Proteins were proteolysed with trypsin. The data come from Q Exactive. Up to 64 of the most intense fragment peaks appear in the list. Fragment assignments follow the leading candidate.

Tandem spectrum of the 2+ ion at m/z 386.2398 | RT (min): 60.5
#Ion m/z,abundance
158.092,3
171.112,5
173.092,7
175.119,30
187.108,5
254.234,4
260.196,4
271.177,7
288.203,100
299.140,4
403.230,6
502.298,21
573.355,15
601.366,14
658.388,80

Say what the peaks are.
mz,ion
158.092,y(1)-NH3
171.112,b(2)
175.119,y(1)
271.177,y(2)-NH3
288.203,y(2)
403.230,y(3)
502.298,y(4)
601.366,y(5)
658.388,y(6)

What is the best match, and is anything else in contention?
1) IGVVDLR, 99%